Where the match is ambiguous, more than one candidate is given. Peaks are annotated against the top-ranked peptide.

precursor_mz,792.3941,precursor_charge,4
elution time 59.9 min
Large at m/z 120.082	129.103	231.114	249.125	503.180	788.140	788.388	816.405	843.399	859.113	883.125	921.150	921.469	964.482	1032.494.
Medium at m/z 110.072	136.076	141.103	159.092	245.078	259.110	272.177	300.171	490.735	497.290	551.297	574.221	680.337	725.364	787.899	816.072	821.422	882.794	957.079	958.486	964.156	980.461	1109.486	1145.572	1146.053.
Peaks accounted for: 110.072 (Imm-H), 120.082 (Imm-F), 136.076 (Imm-Y), 245.078 (int ED), 249.125 (a2), 259.110 (b2-H2O), 490.735 (y7++), 503.180 (b4-H2O), 551.297 (y4), 574.221 (b5-H2O), 680.337 (y5), 725.364 (y11++), 787.899 (p-H2O++++), 788.140 (p-NH3++++), 788.388 (p-NH3++++ iso1), 821.422 (y19+++), 843.399 (y6), 859.113 (y20+++), 882.794 (y21+++), 883.125 (y21+++ iso1), 964.156 (y23+++), 964.482 (b23+++), 980.461 (y7)
What it could be:
* EFEDALEQEKKELQIQVEHYEFQTR 90%
PTMs: none
Bonds covered: 10 of 24
Species: Homo sapiens
Residues the ladder does not order: E1-F2, E3-D4, E7-Q14, I15-E18, F22-Q23, T24-R25

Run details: Organism of origin: Homo sapiens. MS/MS fragmentation: HCD.